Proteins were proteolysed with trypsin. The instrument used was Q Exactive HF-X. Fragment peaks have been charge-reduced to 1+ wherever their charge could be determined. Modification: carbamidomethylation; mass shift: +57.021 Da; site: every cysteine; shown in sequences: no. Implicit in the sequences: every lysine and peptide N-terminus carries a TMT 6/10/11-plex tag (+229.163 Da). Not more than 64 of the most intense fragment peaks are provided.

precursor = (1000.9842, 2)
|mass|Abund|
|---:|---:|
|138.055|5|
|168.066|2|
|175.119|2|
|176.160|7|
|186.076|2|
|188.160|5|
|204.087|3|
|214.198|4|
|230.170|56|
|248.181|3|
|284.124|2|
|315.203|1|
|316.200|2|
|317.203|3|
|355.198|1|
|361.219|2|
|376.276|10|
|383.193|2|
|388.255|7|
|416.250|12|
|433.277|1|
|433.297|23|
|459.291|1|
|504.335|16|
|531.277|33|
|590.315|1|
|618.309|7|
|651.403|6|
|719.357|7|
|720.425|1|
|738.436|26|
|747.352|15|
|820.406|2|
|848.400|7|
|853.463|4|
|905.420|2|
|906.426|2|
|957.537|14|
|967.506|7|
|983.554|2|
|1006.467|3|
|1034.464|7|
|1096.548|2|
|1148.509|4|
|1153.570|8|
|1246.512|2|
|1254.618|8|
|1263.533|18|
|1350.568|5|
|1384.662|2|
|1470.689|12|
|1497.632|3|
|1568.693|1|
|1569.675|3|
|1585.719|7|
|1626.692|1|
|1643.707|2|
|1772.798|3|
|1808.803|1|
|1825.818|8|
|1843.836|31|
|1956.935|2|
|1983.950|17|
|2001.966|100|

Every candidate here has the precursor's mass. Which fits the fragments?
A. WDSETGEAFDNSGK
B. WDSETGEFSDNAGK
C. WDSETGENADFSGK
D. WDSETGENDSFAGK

D.

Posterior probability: 0.99
Interpreted peaks: 230.170 (cleaved tag) | 376.276 (y1) | 388.255 (a1) | 416.250 (b1) | 433.297 (y2) | 504.335 (y3) | 531.277 (b2) | 590.315 (a3) | 618.309 (b3) | 651.403 (y4) | 719.357 (a4) | 720.425 (y5-18) | 738.436 (y5) | 747.352 (b4) | 820.406 (a5) | 848.400 (b5) | 853.463 (y6) | 905.420 (b6) | 967.506 (y7) | 1006.467 (a7) | 1034.464 (b7) | 1096.548 (y8) | 1148.509 (b8) | 1153.570 (y9) | 1246.512 (b9-17) | 1254.618 (y10) | 1263.533 (b9) | 1350.568 (b10) | 1470.689 (y12) | 1497.632 (b11) | 1585.719 (y13)